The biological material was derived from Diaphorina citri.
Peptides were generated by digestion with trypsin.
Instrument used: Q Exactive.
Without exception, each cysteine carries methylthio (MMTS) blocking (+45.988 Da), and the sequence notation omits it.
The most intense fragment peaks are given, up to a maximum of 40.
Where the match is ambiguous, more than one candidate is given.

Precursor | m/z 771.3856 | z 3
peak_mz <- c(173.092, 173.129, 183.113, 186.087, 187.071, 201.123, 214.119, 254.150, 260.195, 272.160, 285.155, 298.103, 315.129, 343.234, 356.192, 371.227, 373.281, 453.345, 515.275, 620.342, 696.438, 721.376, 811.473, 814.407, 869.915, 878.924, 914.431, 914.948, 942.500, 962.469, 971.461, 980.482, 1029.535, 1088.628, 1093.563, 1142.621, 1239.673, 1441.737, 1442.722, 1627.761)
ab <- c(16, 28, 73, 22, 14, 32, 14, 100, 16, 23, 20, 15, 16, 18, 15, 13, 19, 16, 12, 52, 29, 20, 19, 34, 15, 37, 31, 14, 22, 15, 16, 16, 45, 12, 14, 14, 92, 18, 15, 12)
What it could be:
- VTAVNAEGESDPLSMDHSVLIK (prob. 0.99)
Modifications: none
Molecular formula: C98H162N26O36S
Calculated monoisotopic mass: 2311.1366 Da
Mass error: -0.7 ppm
From protein: LOW QUALITY PROTEIN: twitchin-like (LOC103512392, A0A3Q0IZK0)
Position in protein: 5664-5685
Organism: Diaphorina citri
Neutral mass: 2311.135 Da
Explained peaks: b3-H2O (254.150), y11 (1239.673), b2-H2O (183.113), y11++ (620.342), y9 (1029.535), y16++ (878.924), y15++ (814.407), b2 (201.123), y17++ (914.431), y6 (696.438), a2 (173.129), b3 (272.160), y8 (942.500), internal NA (186.087), internal AVN (285.155), y13++ (721.376), y7 (811.473), y3 (373.281), y13 (1441.737), a4 (343.234), internal NAE (315.129), internal TA (173.092), y2 (260.195), y18++ (971.461), internal AVNA (356.192), y16-H2O++ (869.915), y18-H2O++ (962.469), internal EG (187.071), internal VN (214.119), y10 (1142.621), b4 (371.227), y9++ (515.275)